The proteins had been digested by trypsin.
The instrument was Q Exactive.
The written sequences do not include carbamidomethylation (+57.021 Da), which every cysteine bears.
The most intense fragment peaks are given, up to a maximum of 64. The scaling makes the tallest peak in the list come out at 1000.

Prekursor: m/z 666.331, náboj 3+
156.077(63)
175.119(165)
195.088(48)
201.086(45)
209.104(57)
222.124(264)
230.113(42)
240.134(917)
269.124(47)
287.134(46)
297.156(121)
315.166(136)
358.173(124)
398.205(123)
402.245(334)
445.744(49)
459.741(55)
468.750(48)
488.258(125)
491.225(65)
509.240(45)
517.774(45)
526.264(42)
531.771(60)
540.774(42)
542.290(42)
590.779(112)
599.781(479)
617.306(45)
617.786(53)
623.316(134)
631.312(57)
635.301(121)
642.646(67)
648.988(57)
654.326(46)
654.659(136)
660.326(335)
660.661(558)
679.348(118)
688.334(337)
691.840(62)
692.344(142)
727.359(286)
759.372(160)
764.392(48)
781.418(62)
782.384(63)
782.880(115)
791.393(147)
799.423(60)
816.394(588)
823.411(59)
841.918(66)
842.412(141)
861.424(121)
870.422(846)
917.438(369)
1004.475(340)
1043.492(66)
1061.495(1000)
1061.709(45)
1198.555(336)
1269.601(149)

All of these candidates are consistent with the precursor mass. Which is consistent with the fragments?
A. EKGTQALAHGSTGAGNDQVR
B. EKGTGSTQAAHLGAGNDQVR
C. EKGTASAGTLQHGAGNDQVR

A, namely EKGTQALAHGSTGAGNDQVR. Looking at matched b and y ions, we get 22 for A, 10 for B and 10 for C.

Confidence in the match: secure, 99%
Peak labels:
y_1 175.119
int(HG) 195.088
int(AH) 209.104
int(TQ) 230.113
b_2-H2O 240.134
int(GTQ-H2O) 269.124
int(GTQ) 287.134
b_3-H2O 297.156
b_3 315.166
int(GTQA) 358.173
b_4-H2O 398.205
y_3 402.245
b_9-H2O 2+ 459.741
b_9 2+ 468.750
b_10-H2O 2+ 488.258
b_5-H2O 526.264
b_11-H2O 2+ 531.771
b_11 2+ 540.774
y_12-H2O 2+ 590.779
y_12 2+ 599.781
y_19 3+ 623.316
y_5 631.312
y_13 2+ 635.301
parent-H2O 3+ 660.326
parent-NH3 3+ 660.661
y_6 688.334
y_14 2+ 691.840
y_15 2+ 727.359
y_7 759.372
b_8-H2O 781.418
y_16-H2O 2+ 782.384
y_16-NH3 2+ 782.880
y_16 2+ 791.393
b_8 799.423
y_8 816.394
y_17 2+ 841.918
y_18-H2O 2+ 861.424
y_18 2+ 870.422
y_9 917.438
y_10 1004.475
y_11-H2O 1043.492
y_11 1061.495
y_12 1198.555
y_13 1269.601